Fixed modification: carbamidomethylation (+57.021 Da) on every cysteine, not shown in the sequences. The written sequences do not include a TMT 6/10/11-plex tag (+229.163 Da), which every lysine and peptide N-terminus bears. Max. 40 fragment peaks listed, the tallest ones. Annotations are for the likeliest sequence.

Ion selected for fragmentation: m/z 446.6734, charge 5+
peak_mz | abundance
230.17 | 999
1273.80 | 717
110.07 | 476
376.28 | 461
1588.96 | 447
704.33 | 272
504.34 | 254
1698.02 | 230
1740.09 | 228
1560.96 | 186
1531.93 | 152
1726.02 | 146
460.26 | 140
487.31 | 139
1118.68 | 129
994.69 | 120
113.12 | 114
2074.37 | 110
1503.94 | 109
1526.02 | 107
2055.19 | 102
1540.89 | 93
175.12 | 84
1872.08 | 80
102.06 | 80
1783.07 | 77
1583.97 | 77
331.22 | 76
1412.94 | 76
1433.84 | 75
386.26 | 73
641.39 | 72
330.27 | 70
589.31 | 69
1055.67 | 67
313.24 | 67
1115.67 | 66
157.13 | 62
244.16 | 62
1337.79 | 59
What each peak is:
376.28 → y1
504.34 → y2
641.39 → y3
1055.67 → y5
1412.94 → y6
1526.02 → y7
331.22 → b1
460.26 → b2
589.31 → b3
704.33 → b4
1531.93 → b7
1588.96 → b8
1726.02 → b9
487.31 → y2-NH3
244.16 → y2-NH3++
1503.94 → a7
1560.96 → a8
1698.02 → a9
102.06 → imm(E)
110.07 → imm(H)
230.17 → intact tag
Proposed sequence: TEEDLKKGHQK
ID confidence: very high
Not ruled out: none
Calculated mass: 2228.3300 Da; Explained intensity: 66%; From protein: Tumor susceptibility gene 101 protein (TSG101, Q99816); Position in protein: 259-269; Observed mass: 2228.331 Da

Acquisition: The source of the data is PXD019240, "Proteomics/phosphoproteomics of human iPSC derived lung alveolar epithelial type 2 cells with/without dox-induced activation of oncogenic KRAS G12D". The sample was sourced from Homo sapiens. Recorded for this sample: strain: iPSC line with NKX2-1 GFP and SFTPC tdTomato reporters; material: iPSC-derived alveolar epithelial type 2 cells; genotype: doxycycline-inducible KRAS G12D in AAVS1; extract: whole proteome; tmt mix: doxycycline vs vehicle. The digesting enzyme was trypsin. Instrument of acquisition: Q Exactive HF-X. Fragments with a clear isotope pattern were recalculated as singly charged ions.